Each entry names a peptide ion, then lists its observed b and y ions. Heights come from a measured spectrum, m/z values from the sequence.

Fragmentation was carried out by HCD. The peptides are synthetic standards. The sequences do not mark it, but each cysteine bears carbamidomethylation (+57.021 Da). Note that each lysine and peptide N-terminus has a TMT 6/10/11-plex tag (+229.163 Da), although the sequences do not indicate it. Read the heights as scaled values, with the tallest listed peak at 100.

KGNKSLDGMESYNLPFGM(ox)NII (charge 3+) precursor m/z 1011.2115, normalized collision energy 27
245.186 3 y2
658.437 2 b6²⁺
715.950 28 b7²⁺
807.407 33 y7
809.981 3 b9²⁺
874.503 7 b10²⁺
918.019 5 b11²⁺
920.491 10 y8
999.550 9 b12²⁺
1056.572 40 b13²⁺
1113.114 100 b14²⁺
1161.640 2 b15²⁺
1235.174 14 b16²⁺
1263.685 7 b17²⁺
1337.203 3 b18²⁺
1394.224 2 b19²⁺

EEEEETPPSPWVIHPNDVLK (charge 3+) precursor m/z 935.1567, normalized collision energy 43
359.213 23 b1
376.276 67 y1
457.779 2 y6²⁺
488.255 26 b2
489.360 47 y2
588.428 40 y3
617.298 38 b3
703.455 15 y4
746.341 50 b4
817.498 19 y5
875.383 86 b5
914.551 69 y6
976.431 100 b6
1051.610 5 y7
1073.484 5 b7
1164.694 2 y8
1257.568 14 b9

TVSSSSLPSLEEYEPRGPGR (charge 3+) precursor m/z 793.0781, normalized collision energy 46
175.119 47 y1
232.140 6 y2
320.188 78 y6²⁺
329.193 27 y3
331.218 100 b1
386.215 82 y4
430.286 67 b2
466.241 34 y8²⁺
517.318 49 b3
530.762 8 y9²⁺
595.283 4 y10²⁺
604.350 53 b4
639.369 25 y6
691.382 77 b5
743.868 17 y13²⁺
768.411 5 y7
778.414 99 b6
891.498 23 b7

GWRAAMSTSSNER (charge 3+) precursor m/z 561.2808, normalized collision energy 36
175.119 100 y1
287.192 5 b1
296.638 1 y5²⁺
304.162 6 y2
315.190 32 b3²⁺
347.162 1 y6²⁺
350.708 6 b4²⁺
386.227 8 b5²⁺
418.204 4 y3
451.747 9 b6²⁺
456.198 1 y8²⁺
473.271 13 b2
495.263 9 b7²⁺
505.237 17 y4
545.787 18 b8²⁺
589.303 24 b9²⁺
592.269 34 y5
605.286 2 y11²⁺
632.819 26 b10²⁺
689.840 37 b11²⁺
693.316 25 y6
698.325 1 y12²⁺
780.348 42 y7
911.389 16 y8
982.426 8 y9
1053.463 9 y10

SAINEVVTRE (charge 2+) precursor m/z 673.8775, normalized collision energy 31
148.060 3 y1
304.162 11 y2
317.202 48 b1
388.239 47 b2
405.209 15 y3
501.323 37 b3
504.278 10 y4
600.351 100 b9²⁺
603.346 65 y5
615.366 30 b4
732.389 8 y6
744.409 87 b5
843.477 52 b6
846.432 21 y7
942.546 32 b7
959.516 13 y8
1030.553 18 y9
1043.593 8 b8

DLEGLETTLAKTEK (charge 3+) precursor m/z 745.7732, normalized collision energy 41
345.197 100 b1
376.276 48 y1
458.281 41 b2
482.316 10 y4²⁺
505.318 26 y2
517.834 22 y5²⁺
574.376 13 y6²⁺
587.324 66 b3
606.366 60 y3
624.900 11 y7²⁺
644.345 73 b4
675.424 25 y8²⁺
739.945 13 y9²⁺
757.429 56 b5
796.487 9 y10²⁺
815.477 22 b11²⁺
824.998 31 y11²⁺
866.001 7 b12²⁺
886.472 64 b6
889.519 15 y12²⁺
930.522 13 b13²⁺
946.061 16 y13²⁺
963.624 32 y4
987.520 29 b7
1034.661 34 y5
1088.567 28 b8
1147.745 17 y6
1201.651 20 b9
1248.793 15 y7
1272.688 20 b10
1349.840 9 y8
1478.883 11 y9
1648.989 6 y11

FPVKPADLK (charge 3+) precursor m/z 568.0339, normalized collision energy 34
376.276 11 y1
377.239 78 b1
386.742 4 y5²⁺
465.812 64 b4²⁺
474.291 2 b2
489.360 54 y2
514.339 2 b5²⁺
549.857 8 b6²⁺
565.371 15 y6²⁺
573.360 4 b3
604.387 7 y3
607.371 58 b7²⁺
614.905 4 y7²⁺
663.431 100 y8²⁺
675.424 3 y4
772.477 54 y5
930.618 1 b4

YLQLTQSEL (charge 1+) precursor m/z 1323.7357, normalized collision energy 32
393.234 49 b1
506.318 49 b2
634.376 100 b3
747.460 62 b4
848.508 42 b5
976.567 31 b6
1063.599 17 b7
1192.641 16 b8

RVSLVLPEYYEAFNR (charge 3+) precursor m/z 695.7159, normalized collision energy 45
175.119 68 y1
193.639 16 b1²⁺
243.174 4 b2²⁺
286.690 74 b3²⁺
289.162 14 y2
343.232 48 b4²⁺
386.271 32 b1
392.766 48 b5²⁺
436.230 16 y3
449.308 19 b6²⁺
485.340 4 b2
497.834 9 b7²⁺
507.267 71 y4
562.355 17 b8²⁺
572.372 39 b3
636.310 35 y5
643.887 4 b9²⁺
685.456 100 b4
784.524 67 b5
799.373 42 y6
897.608 22 b6
962.437 52 y7
1091.479 30 y8
1123.704 14 b8
1188.532 43 y9
1301.616 3 y10